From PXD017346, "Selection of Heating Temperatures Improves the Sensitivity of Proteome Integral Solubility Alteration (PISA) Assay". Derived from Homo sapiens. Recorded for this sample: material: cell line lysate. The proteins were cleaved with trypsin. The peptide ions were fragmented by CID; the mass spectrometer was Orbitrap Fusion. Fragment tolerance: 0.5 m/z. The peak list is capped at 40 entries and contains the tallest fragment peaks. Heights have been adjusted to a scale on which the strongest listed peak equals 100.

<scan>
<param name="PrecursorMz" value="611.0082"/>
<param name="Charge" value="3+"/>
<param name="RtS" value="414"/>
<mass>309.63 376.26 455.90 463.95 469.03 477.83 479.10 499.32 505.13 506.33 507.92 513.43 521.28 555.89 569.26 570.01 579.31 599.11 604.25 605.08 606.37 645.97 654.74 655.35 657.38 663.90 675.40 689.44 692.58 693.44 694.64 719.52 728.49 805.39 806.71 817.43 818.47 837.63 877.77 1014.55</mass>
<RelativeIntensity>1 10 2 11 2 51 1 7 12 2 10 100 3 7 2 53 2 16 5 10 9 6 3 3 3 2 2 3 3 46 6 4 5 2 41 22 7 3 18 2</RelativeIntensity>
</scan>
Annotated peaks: {"376.26": "y1", "606.37": "y3", "693.44": "y4", "806.71": "y5", "877.77": "y6", "1014.55": "y7", "507.92": "y7²⁺", "521.28": "b3", "689.44": "b5", "817.43": "b6", "477.83": "b7²⁺", "513.43": "b8²⁺", "570.01": "b9²⁺", "728.49": "b12²⁺", "719.52": "b12-H2O²⁺", "505.13": "y2 or y12-H2O³⁺", "818.47": "b6 M+1"}
Candidates:
1. [+229.1629]-AYGPAQHAISTEK[+229.1629] | 99%
Chemical formula: C76[13C]8H133N19[15N]2O24
Explained intensity: 80%
Backbone bonds with an ion: 8 of 12
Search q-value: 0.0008
Protein's organism: Homo sapiens
Specificity: one end was not made by the enzyme